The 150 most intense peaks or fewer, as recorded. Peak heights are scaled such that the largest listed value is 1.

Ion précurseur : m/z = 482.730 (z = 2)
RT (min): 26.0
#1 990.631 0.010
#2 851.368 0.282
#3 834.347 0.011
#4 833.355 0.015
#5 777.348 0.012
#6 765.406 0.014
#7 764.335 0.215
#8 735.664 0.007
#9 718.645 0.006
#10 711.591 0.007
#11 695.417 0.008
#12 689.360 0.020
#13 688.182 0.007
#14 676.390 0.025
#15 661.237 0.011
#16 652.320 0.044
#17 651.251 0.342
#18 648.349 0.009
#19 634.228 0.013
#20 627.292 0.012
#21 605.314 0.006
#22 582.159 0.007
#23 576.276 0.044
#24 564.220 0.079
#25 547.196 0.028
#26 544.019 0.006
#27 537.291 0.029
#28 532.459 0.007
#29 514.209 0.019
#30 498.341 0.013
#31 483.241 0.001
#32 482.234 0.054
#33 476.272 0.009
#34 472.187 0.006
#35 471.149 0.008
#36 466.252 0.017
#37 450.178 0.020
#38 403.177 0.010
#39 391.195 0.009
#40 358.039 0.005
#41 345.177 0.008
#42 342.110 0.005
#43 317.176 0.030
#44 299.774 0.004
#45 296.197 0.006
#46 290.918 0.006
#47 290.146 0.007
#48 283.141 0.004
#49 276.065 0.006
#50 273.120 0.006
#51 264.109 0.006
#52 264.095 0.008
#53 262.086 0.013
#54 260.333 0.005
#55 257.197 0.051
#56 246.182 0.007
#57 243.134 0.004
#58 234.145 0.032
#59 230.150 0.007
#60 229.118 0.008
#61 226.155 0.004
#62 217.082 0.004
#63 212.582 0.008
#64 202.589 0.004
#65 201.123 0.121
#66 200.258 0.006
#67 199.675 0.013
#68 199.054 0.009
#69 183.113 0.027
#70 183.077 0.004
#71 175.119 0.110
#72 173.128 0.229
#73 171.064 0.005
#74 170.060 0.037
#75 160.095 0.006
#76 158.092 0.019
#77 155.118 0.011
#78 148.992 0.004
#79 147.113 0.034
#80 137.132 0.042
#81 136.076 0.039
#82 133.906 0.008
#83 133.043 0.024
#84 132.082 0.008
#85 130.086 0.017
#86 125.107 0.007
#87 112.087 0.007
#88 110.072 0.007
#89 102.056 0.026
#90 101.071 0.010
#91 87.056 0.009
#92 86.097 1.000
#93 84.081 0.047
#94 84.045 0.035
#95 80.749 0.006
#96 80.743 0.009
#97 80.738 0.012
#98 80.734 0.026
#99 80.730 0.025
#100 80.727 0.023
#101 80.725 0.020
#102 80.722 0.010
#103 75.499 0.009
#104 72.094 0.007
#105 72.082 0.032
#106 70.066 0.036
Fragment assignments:
175.119 → y1 +R
290.146 → y2 +D
450.178 → y3 +C[+57.0215]
564.220 → y4 +N
651.251 → y5 +S
764.335 → y6 +L
851.368 → y7 +S
201.123 → b2 +IS
158.092 → y1-17
273.120 → y2-17
547.196 → y4-17
634.228 → y5-17
833.355 → y7-18
834.347 → y7-17
183.113 → b2-18
296.197 → b3-18
173.128 → a2
276.065 → int(C[+57.0215]D)
86.097 → imm L/I
87.056 → imm N
112.087 → imm R-17
133.043 → imm C(cam)
Match: ISLSNC[+57.0215]DR
Conf.: 0.99
PTMs: carbamidomethylation on C6; Share of listed intensity explained: 67%; Backbone bonds with an ion: 7 of 7; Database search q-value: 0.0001; Protein: Prolyl endopeptidase (W8GKU3); Location: 318-325; Precursor neutral mass: 963.445 Da; Stretches of unproven order: none

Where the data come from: The material is from Schistosoma mansoni. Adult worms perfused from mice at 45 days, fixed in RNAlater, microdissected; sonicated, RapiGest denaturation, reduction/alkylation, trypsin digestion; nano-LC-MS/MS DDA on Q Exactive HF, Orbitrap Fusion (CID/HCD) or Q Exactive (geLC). Experimental condition: material: esophageal fragment; time: adult, 45 days after mouse infection. The proteins had been digested by trypsin.